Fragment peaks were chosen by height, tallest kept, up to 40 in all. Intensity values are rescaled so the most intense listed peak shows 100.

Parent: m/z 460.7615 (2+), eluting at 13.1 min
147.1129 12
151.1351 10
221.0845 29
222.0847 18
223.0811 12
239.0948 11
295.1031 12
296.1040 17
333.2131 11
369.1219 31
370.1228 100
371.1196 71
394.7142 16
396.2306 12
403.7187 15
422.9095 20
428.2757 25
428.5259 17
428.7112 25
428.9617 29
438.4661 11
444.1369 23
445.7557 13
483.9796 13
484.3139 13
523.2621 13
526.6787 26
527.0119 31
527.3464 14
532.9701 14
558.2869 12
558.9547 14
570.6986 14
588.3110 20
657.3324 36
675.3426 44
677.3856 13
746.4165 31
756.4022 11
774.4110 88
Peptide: SRSGSISVK, 95%
PTMs: none; Molecular formula: C37H69N13O14; Theoretical neutral mass: 919.5087 Da; Backbone bonds with an ion: 4 of 8; Measured neutral mass: 919.508 Da; Residues the ladder does not order: S1-R2, S3-I6
Peak annotations:
147.1129 12 [y1]
151.1351 10 [unknown]
221.0845 29 [unknown]
222.0847 18 [unknown]
223.0811 12 [unknown]
239.0948 11 [unknown]
295.1031 12 [unknown]
296.1040 17 [unknown]
333.2131 11 [y3]
369.1219 31 [unknown]
370.1228 100 [unknown]
371.1196 71 [unknown]
394.7142 16 [unknown]
396.2306 12 [unknown]
403.7187 15 [unknown]
422.9095 20 [unknown]
428.2757 25 [unknown]
428.5259 17 [unknown]
428.7112 25 [unknown]
428.9617 29 [unknown]
438.4661 11 [unknown]
444.1369 23 [unknown]
445.7557 13 [unknown]
483.9796 13 [unknown]
484.3139 13 [unknown]
523.2621 13 [unknown]
526.6787 26 [unknown]
527.0119 31 [unknown]
527.3464 14 [unknown]
532.9701 14 [unknown]
558.2869 12 [unknown]
558.9547 14 [unknown]
570.6986 14 [unknown]
588.3110 20 [b6]
657.3324 36 [b7-H2O]
675.3426 44 [b7]
677.3856 13 [y7]
746.4165 31 [a8]
756.4022 11 [b8-H2O]
774.4110 88 [b8]

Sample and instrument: Sample from Homo sapiens. Immunopeptidome study searching for HLA class I ligands derived from upstream open reading frames (uORFs) in malignant and benign tissues to find tumor-associated antigens. This deposit holds only benign CD34-enriched hematopoietic progenitor cells from five donors, each measured in 3 to 5 technical replicate injections. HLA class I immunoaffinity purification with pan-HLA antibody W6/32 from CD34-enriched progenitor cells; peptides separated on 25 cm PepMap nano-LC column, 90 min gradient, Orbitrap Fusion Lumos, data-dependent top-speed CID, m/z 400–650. Undigested sample; no protease applied. Fragmentation technique: CID.